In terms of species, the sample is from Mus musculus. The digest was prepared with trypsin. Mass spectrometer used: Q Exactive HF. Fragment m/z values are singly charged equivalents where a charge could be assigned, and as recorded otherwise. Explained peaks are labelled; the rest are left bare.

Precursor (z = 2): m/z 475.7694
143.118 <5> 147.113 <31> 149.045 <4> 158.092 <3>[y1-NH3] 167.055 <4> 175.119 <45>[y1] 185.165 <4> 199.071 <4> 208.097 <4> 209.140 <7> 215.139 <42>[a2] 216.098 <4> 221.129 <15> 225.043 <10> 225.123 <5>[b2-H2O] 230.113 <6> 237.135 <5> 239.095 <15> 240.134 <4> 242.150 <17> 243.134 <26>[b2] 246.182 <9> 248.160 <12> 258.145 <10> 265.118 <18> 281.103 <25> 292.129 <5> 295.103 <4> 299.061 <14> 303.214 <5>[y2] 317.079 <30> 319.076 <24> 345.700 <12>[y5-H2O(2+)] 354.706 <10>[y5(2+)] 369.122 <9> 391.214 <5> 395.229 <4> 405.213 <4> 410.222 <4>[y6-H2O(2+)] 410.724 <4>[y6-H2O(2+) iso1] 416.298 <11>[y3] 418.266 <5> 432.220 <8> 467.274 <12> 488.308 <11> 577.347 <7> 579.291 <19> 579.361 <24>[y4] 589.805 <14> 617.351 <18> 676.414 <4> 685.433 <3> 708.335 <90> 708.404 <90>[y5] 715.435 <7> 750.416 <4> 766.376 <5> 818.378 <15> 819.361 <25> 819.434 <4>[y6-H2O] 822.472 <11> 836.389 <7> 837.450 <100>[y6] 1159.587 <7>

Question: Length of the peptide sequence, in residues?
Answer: Residues: 7.

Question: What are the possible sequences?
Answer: IEEYLKR, probability 99%

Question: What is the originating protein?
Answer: General transcription factor IIE subunit 2 (Gtf2e2, Q9D902), residues 234 to 240.

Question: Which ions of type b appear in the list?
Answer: b2.

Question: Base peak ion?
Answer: The signal at m/z 837.450 is annotated y6: the last 6 residues (EEYLKR), charge 1+.